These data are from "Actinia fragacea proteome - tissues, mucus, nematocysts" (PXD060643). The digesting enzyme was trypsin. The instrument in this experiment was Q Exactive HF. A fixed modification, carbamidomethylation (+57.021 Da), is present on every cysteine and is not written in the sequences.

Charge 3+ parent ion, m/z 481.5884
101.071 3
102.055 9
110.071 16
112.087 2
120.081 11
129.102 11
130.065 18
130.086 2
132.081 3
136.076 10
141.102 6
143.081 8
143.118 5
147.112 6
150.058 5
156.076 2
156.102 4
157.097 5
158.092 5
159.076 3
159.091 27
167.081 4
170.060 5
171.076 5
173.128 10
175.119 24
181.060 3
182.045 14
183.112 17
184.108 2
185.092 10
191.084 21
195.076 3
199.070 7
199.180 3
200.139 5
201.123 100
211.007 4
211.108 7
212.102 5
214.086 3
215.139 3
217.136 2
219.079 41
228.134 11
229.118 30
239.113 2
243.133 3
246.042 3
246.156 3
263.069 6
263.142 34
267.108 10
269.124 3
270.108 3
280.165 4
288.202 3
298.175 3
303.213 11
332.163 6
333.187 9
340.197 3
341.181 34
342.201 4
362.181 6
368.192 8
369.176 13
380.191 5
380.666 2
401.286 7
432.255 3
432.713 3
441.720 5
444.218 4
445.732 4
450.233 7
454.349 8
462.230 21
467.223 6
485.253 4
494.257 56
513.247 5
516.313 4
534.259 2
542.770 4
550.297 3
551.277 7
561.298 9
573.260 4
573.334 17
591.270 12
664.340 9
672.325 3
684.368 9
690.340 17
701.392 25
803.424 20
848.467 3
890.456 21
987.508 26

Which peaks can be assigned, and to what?
y1 +R at 175.119, y2 +K at 303.213, y3 +E at 432.255, y4 +E at 561.298, y5 +E at 690.340, y6 +L at 803.424, y7 +S at 890.456, y7^2+ at 445.732, y8 +P at 987.508, y8^2+ at 494.257, y9^2+ +N at 551.277, b2 +DL at 229.118, b3 +L at 342.201, y1-NH3 at 158.092, y5-H2O at 672.325, y8-H2O^2+ at 485.253, y9-NH3^2+ at 542.770, b2-H2O at 211.108, a2 at 201.123, internal PSL-H2O at 280.165, internal PSL at 298.175, imm E at 102.055, imm R-NH3 at 112.087

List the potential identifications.
DLLNPSLEEEKR
ID confidence: confident